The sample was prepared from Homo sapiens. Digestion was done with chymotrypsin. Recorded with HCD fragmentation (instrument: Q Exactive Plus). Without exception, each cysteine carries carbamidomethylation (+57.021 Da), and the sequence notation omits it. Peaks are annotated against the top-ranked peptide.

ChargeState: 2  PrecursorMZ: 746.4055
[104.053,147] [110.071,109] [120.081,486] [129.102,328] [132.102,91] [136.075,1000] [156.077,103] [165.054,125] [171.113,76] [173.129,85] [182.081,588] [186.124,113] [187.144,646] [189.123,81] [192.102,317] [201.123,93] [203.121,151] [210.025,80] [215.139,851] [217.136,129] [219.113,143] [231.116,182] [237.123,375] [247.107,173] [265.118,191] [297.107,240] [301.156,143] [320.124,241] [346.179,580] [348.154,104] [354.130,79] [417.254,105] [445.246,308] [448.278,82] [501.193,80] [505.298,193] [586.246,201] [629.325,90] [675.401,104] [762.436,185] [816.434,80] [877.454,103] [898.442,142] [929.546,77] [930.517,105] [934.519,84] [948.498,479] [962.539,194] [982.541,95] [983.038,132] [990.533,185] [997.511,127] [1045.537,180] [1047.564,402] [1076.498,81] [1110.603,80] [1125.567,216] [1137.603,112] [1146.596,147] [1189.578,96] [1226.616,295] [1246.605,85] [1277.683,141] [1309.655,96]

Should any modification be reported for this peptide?
No reportable modification.

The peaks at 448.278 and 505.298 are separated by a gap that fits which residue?
That is a gap of 57.020, so it matches glycine (G) (residue mass 57.021).

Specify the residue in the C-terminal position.
Leucine or isoleucine (L/I)

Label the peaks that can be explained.
132.102 is y1 +L | 448.278 is y4 +KST | 505.298 is y5 +G | 675.401 is y7 +GL | 762.436 is y8 +S | 948.498 is y10 +GE | 1047.564 is y11 +V | 1277.683 is y13 +MV | 215.139 is b2 +TL | 346.179 is b3 +M | 445.246 is b4 +V | 187.144 is a2 | 417.254 is a4 | 104.053 is imm(M)

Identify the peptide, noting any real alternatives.
TLMVVGESGLGKSTL
Probability correct: 0.99
Further peaks fit a co-eluting peptide: YTTGAVRQIFGDY, charge 2, m/z 745.87; its peaks: 182.081 is y1 | 265.118 is b2 | 297.107 is y2 | 354.130 is y3 | 501.193 is y4 | 877.454 is b8 | 898.442 is y7 | 990.533 is b9 | 997.511 is y8 | 1125.567 is y10 | 1137.603 is b10 | 1226.616 is y11 | 1309.655 is b12